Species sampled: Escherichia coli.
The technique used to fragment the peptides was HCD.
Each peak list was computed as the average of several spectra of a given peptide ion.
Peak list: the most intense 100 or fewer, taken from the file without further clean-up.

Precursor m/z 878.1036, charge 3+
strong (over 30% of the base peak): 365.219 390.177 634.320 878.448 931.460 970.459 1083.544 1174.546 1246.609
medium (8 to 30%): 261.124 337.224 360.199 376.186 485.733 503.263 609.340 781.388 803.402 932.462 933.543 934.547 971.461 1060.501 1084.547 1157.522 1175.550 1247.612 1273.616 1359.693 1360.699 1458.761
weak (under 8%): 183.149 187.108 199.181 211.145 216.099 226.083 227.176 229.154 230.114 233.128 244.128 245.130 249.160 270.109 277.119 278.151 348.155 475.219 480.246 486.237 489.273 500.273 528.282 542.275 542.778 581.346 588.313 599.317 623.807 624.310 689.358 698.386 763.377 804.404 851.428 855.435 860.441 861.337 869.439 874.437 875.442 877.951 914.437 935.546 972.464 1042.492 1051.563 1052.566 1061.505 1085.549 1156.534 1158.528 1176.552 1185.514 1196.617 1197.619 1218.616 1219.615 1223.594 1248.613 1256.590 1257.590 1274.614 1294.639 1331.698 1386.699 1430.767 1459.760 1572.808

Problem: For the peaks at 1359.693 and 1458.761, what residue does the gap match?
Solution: A gap of 99.068 fits valine (V), residue mass 99.068.

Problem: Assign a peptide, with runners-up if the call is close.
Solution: DVLRENQDIYLVNEGANTLDNAR (prob. 99%)

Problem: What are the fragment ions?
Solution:
| m/z | ion |
|---|---|
| 187.11 | a2 |
| 216.10 | int NT |
| 360.20 | y3 |
| 485.73 | b8 2+ |
| 486.24 | b8 2+ iso1 |
| 542.28 | b9 2+ |
| 542.78 | b9 2+ iso1 |
| 588.31 | y5 |
| 623.81 | b10 2+ |
| 624.31 | b10 2+ iso1 |
| 689.36 | y6 |
| 803.40 | y7 |
| 804.40 | y7 iso1 |
| 851.43 | b14 2+ |
| 855.44 | b7 |
| 874.44 | y8 |
| 875.44 | y8 iso1 |
| 914.44 | y9-NH3 |
| 931.46 | y9 |
| 932.46 | y9 iso1 |
| 970.46 | b8 |
| 971.46 | b8 iso1 |
| 972.46 | b8 iso2 |
| 1042.49 | y10-H2O |
| 1060.50 | y10 |
| 1061.51 | y10 iso1 |
| 1083.54 | b9 |
| 1084.55 | b9 iso1 |
| 1085.55 | b9 iso2 |
| 1156.53 | y11-H2O |
| 1157.52 | y11-NH3 |
| 1158.53 | y11-NH3 iso1 |
| 1174.55 | y11 |
| 1175.55 | y11 iso1 |
| 1176.55 | y11 iso2 |
| 1218.62 | a10 |
| 1219.62 | a10 iso1 |
| 1246.61 | b10 |
| 1247.61 | b10 iso1 |
| 1248.61 | b10 iso2 |
| 1256.59 | y12-NH3 |
| 1257.59 | y12-NH3 iso1 |
| 1273.62 | y12 |
| 1274.61 | y12 iso1 |
| 1331.70 | a11 |
| 1359.69 | b11 |
| 1360.70 | b11 iso1 |
| 1386.70 | y13 |
| 1430.77 | a12 |
| 1458.76 | b12 |
| 1459.76 | b12 iso1 |
| 1572.81 | b13 |

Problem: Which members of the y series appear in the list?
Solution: y3, y5, y6, y7, y8, y9, y10, y11, y12 and y13.

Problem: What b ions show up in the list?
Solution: b7, b8, b9, b10, b11, b12, b13 and b14.

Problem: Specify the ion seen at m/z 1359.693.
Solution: m/z 1359.693 is b11: the first 11 residues (DVLRENQDIYL), charge 1+.

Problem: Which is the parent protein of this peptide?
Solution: Oxalyl-CoA decarboxylase (oxc, P0AFI0), residues 381 to 403.